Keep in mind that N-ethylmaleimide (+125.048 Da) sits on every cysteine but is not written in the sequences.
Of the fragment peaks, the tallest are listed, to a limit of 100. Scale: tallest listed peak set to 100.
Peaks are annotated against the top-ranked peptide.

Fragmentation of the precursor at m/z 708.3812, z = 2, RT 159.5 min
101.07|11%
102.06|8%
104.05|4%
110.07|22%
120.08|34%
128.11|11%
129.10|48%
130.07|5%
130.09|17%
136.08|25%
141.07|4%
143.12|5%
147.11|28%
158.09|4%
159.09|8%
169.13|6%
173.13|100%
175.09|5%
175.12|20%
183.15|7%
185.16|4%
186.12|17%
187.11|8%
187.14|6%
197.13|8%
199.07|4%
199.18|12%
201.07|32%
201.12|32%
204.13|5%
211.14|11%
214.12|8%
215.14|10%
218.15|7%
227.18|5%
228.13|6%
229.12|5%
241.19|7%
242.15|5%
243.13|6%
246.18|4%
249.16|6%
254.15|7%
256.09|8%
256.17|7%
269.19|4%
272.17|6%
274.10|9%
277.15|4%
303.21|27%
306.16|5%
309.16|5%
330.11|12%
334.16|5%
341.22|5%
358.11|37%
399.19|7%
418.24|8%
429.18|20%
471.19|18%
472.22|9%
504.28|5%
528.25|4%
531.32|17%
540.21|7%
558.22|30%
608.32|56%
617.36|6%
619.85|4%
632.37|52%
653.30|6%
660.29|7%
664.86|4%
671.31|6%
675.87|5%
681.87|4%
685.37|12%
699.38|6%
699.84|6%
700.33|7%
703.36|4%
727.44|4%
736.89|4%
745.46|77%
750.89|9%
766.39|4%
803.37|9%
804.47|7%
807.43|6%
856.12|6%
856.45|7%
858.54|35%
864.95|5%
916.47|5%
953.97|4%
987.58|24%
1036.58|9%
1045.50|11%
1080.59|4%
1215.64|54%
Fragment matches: 147.11 is y1+ +K | 303.21 is y2+ +R | 418.24 is y3+ +D | 531.32 is y4+ +L | 632.37 is y5+ +T | 745.46 is y6+ +L | 858.54 is y7+ +I | 987.58 is y8+ +E | 1215.64 is y9+ +C | 608.32 is y9++ | 664.86 is y10++ +I | 201.12 is b2+ +SI | 429.18 is b3+ +C | 558.22 is b4+ +E | 671.31 is b5+ +I | 129.10 is y1-H2O+ | 130.09 is y1-NH3+ | 727.44 is y6-H2O+ | 540.21 is b4-H2O+ | 653.30 is b5-H2O+ | 766.39 is b6-H2O+ | 173.13 is a2+ | 699.38 is precursor-H2O++ | 187.14 is LT-CO internal | 197.13 is LT-H2O internal | 199.18 is IL-CO internal | 215.14 is LT internal | 227.18 is IL internal | 229.12 is LD internal | 243.13 is EI internal | 330.11 is CE-CO internal | 358.11 is CE internal | 471.19 is ICE internal | 102.06 is imm(E)
Top hit: SICEILTLDRK [almost certain, 99%]
Modifications: only the fixed ones | Elemental formula: C61H106N16O20S | Intensity explained: 60% | Bond coverage: 10 of 10 | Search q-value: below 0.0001 | Taxon: Drosophila melanogaster | Order taken from the database: none

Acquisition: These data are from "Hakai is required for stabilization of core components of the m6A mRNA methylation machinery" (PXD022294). The sample was prepared from Drosophila melanogaster. Recorded for this sample: strain: S2R+; material: cells; genotype: control knockdown (lacZ dsRNA). Cleavage enzyme: trypsin. Recorded with HCD fragmentation (instrument: Q Exactive Plus).